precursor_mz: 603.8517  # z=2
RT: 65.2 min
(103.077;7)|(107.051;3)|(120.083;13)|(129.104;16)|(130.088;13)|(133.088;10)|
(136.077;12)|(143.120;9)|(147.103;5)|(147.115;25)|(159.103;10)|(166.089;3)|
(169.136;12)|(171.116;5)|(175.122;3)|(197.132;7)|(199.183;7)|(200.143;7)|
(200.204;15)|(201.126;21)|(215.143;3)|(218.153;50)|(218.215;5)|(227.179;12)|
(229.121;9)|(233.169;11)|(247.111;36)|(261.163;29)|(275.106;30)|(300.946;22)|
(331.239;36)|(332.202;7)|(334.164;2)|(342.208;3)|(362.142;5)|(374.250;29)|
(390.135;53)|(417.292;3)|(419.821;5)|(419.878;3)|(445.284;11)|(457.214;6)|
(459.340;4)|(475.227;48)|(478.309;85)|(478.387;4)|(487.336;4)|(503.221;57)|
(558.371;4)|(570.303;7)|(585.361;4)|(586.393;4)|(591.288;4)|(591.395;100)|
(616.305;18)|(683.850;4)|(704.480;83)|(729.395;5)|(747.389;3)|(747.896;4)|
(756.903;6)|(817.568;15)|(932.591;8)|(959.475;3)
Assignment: (pyro)-EYDLLIFLAK
Confidence: 75%
Identified fragments: 120.083 immonium F, 129.104 y1-18, 130.088 y1-17, 136.077 immonium Y, 147.115 y1, 199.183 int(LL-28), 200.143 y2-18, 201.126 y2-17, 218.153 y2, 227.179 int(LL), 229.121 int(DL), 233.169 int(IF-28), 247.111 a2, 261.163 int(IF), 275.106 b2, 331.239 y3, 332.202 int(FLA), 342.208 int(DLL), 362.142 a3, 374.250 int(LIF), 390.135 b3, 445.284 int(IFLA), 475.227 a4, 478.309 y4, 487.336 int(LLIF), 503.221 b4, 591.395 y5, 616.305 b5, 704.480 y6, 729.395 b6, 817.568 y7, 932.591 y8

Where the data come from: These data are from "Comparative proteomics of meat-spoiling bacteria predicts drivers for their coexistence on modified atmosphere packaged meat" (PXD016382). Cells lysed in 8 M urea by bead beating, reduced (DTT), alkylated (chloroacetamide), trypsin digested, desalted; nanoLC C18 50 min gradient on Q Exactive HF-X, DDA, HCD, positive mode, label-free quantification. Digestion protease: trypsin. Fragmentation: HCD; instrument: Q Exactive HF-X.